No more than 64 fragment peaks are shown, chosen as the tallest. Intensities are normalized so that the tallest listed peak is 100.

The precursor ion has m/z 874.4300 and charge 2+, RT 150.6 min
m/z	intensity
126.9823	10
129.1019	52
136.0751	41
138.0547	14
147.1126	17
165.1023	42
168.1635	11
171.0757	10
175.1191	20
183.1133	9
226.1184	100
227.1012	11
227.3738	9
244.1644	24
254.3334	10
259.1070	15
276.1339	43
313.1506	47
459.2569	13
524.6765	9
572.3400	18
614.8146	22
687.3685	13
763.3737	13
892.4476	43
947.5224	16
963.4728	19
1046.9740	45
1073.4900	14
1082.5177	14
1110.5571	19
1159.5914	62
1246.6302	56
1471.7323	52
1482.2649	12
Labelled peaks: 147.1126 y1 +K | 244.1644 y2 +P | 459.2569 y4 +TN | 572.3400 y5 +I | 687.3685 y6 +D | 947.5224 y8 +FL | 1159.5914 y10 +PD | 1246.6302 y11 +S | 1471.7323 y13 +PQ | 276.1339 b2 +FQ | 129.1019 y1-H2O | 614.8146 y11-H2O++ | 259.1070 b2-NH3 | 313.1506 internal PQS
Likeliest peptide: FQPQSPDFLDITNPK isolated at M+1 (50%) / FQPQ(+0.98)SPDFLDITNPK (35%)

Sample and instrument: The sample was sourced from Homo sapiens. Sample details: material: saphenous vein tissue; clinical group: varicose vein; extract: 0.5 M NaCl extract. The peptides result from digestion with trypsin. The spectra were recorded with HCD fragmentation.